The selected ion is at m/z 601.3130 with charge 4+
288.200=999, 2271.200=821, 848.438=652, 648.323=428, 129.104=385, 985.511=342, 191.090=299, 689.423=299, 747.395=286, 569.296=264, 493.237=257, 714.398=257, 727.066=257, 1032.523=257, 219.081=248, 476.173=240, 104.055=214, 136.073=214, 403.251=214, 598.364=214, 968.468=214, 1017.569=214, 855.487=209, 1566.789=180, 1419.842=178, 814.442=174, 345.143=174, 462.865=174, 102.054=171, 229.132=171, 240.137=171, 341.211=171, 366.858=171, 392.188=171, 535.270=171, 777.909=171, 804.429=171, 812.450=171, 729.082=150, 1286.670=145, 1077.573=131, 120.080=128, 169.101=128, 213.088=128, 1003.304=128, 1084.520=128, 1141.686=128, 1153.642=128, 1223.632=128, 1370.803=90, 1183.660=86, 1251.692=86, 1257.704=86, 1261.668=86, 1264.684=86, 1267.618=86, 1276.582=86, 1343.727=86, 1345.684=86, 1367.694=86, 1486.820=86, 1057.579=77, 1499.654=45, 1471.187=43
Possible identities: {"MSADAMLKALLGSKHTVNMDLR": 0.90}
Error: -2.1 ppm; Explained intensity: 36%; Cleavages seen: 8 of 21; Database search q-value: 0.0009
Annotation: 288.20 [y2] | 648.32 [y5] | 747.40 [y6] | 848.44 [y7] | 2271.20 [y21] | 219.08 [b2] | 476.17 [b5] | 1032.52 [b10] | 777.91 [b15(2+)] | 968.47 [y8-NH3] | 345.14 [int SADA] | 104.06 [imm. M]

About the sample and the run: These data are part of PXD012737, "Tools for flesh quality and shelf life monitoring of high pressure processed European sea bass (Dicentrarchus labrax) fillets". The sample was obtained from Dicentrarchus labrax. Sample details: run type: pooled QC. Digest: trypsin. Source instrument: TripleTOF 5600.